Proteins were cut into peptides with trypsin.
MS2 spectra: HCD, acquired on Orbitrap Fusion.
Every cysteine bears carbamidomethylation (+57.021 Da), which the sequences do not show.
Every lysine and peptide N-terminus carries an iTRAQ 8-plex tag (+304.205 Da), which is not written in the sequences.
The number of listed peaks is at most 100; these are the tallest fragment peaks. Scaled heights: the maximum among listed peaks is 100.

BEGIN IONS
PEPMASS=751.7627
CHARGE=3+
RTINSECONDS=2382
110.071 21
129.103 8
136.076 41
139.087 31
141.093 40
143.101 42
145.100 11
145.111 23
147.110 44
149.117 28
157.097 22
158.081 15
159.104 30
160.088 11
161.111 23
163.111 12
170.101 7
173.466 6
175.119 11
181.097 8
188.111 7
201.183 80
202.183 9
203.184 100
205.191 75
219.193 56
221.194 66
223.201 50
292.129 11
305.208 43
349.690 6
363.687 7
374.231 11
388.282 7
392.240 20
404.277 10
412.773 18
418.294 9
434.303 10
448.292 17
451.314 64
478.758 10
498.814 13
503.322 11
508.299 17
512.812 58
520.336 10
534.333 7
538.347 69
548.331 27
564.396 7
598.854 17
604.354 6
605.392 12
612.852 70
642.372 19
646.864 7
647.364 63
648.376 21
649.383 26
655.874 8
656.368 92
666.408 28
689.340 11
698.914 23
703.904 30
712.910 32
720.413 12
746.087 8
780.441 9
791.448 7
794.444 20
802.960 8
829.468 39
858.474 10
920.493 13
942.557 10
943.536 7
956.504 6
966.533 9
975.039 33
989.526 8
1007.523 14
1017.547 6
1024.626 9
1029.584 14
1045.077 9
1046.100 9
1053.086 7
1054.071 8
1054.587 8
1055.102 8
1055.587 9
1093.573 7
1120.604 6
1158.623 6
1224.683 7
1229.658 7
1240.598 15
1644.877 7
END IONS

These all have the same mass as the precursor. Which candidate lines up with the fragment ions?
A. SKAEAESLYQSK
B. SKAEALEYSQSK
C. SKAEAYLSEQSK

A fits best.

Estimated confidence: 99%
Marked peaks: imm(Y) = 136.08, b1 = 392.24, b2++ = 412.77, b3++ = 448.29, y1 = 451.31, b4++ = 512.81, y2-H2O = 520.34, y2 = 538.35, b5++ = 548.33, b6++ = 612.85, b7-H2O++ = 647.36, y3-NH3 = 649.38, b7++ = 656.37, y3 = 666.41, b8-H2O++ = 703.90, b8++ = 712.91, precursor-NH3+++ = 746.09, b9++ = 794.44, y4 = 829.47, b10++ = 858.47, y5 = 942.56, b4 = 1024.63, y6 = 1029.58, y7 = 1158.62, b6 = 1224.68, y8 = 1229.66